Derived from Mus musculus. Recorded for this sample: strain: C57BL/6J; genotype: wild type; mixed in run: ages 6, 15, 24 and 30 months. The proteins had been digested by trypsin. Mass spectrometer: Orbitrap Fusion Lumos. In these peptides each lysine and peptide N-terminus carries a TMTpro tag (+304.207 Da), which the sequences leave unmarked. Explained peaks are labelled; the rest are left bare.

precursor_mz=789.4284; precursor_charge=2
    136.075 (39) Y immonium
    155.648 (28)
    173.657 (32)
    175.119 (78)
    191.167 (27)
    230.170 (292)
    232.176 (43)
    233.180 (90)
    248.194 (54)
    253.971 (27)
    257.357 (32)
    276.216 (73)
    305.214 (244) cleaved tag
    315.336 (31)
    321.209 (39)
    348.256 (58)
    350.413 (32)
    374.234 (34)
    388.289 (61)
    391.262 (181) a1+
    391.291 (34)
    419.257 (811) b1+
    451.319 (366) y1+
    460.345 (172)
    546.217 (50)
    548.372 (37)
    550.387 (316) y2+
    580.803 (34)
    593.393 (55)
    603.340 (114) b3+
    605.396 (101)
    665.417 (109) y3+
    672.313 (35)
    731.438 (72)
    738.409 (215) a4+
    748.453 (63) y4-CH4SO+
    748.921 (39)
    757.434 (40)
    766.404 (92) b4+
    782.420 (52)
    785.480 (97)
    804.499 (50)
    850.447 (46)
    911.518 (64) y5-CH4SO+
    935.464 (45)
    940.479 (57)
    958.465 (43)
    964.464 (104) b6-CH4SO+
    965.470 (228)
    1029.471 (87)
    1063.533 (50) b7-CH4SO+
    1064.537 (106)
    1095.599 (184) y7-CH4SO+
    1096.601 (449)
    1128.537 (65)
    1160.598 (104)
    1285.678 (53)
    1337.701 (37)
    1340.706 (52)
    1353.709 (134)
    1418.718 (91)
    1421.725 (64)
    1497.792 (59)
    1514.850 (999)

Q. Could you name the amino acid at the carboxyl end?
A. The residue is lysine (K).

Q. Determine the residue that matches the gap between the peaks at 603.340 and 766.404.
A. The peaks are 163.064 apart, matching tyrosine (Y) with residue mass 163.063.

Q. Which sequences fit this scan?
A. NPSYM(ox)DVK
Probability correct: 0.99
Next best: none close

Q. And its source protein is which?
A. Microsomal triglyceride transfer protein large subunit (Mttp, O08601), residues 550 to 557.

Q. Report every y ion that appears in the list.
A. y1, y2 and y3.

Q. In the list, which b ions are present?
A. b1, b3 and b4.

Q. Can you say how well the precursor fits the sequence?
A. We calculate m/z 789.4281, so the error is +0.4 ppm.